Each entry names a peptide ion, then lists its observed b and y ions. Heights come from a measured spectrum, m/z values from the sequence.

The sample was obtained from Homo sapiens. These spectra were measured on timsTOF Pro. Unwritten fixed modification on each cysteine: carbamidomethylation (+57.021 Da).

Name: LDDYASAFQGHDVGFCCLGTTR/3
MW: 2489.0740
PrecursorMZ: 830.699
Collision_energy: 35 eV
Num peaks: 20
344.145 663 b3
507.209 447 b4
547.320 999 y5
578.246 708 b5
665.278 470 b6
736.315 775 b7
740.327 813 y13++
867.381 67 y7
877.891 962 y15++
883.383 410 b8
913.409 447 y16++
956.925 343 y17++
992.444 835 y18++
1071.471 790 y9
1073.975 567 y19++
1131.489 738 y20++
1170.539 75 y10
1189.002 858 y21++
1422.625 552 y12
1479.647 440 y13

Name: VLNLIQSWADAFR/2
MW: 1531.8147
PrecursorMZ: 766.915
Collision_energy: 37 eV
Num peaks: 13
327.203 999 b3
393.224 679 y3
440.287 448 b4
553.371 623 b5
579.289 855 y5
681.429 695 b6
765.368 519 y6
768.461 719 b7
852.400 567 y7
980.458 551 y8
1093.542 464 y9
1206.627 328 y10
1320.670 312 y11

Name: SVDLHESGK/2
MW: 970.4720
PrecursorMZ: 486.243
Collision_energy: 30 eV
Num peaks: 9
291.166 389 y3
302.135 392 b3
420.209 242 y4
552.278 214 b5
557.268 290 y5
670.352 999 y6
681.320 337 b6
768.352 194 b7
785.379 377 y7

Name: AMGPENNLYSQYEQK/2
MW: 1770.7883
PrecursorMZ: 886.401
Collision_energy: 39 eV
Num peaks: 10
404.214 926 y3
567.277 999 y4
600.245 914 b6
695.336 950 y5
782.368 292 y6
827.372 353 b8
945.431 573 y7
1058.515 816 y8
1172.558 512 y9
1569.718 670 y13

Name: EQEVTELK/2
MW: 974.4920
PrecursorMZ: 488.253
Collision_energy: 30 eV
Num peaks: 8
260.197 237 y2
389.239 749 y3
486.219 258 b4
490.287 999 y4
589.356 336 y5
718.398 620 y6
829.394 233 b7
846.457 254 y7

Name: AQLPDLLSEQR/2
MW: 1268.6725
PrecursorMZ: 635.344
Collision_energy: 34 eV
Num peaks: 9
519.252 744 y4
525.267 456 b5
632.336 250 y5
638.351 483 b6
745.420 570 y6
838.467 532 b8
860.447 711 y7
957.500 999 y8
1070.584 548 y9

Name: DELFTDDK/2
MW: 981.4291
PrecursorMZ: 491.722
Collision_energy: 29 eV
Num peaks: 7
245.077 817 b2
262.140 773 y2
377.167 715 y3
478.214 766 y4
625.283 999 y5
738.367 591 y6
867.409 248 y7

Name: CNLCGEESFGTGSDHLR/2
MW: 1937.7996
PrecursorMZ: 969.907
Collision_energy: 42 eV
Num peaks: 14
388.165 999 b3
425.262 451 y3
540.289 444 y4
548.196 348 b4
684.342 681 y6
734.260 459 b6
785.390 496 y7
842.411 407 y8
863.302 962 b7
950.334 422 b8
989.480 266 y9
1076.512 614 y10
1255.472 259 b11
1664.733 488 y15

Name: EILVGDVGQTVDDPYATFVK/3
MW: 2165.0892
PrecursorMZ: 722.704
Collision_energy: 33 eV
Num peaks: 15
393.250 702 y3
413.229 999 y7++
512.308 632 b5
565.334 562 y5
627.335 437 b6
726.403 780 b7
770.388 180 y14++
783.425 710 b8
825.451 999 y7
940.477 242 y8
962.489 780 y18++
1055.504 445 y9
1154.573 687 y10
1255.620 390 y11
1440.701 250 y13

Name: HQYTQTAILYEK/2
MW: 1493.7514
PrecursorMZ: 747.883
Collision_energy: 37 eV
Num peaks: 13
429.188 565 b3
439.219 681 y3
552.303 999 y4
658.294 782 b5
665.387 581 y5
736.424 147 y6
759.342 720 b6
830.379 558 b7
837.472 581 y7
943.463 232 b8
1056.547 983 b9
1066.578 410 y9
1229.641 465 y10

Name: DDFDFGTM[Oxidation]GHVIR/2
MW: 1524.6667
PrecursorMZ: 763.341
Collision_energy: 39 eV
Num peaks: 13
288.203 119 y2
378.130 647 b3
387.271 668 y3
493.157 528 b4
524.330 507 y4
581.352 999 y5
697.246 409 b6
728.387 373 y6
829.435 310 y7
886.456 854 y8
1002.351 285 b9
1033.525 254 y9
1148.552 280 y10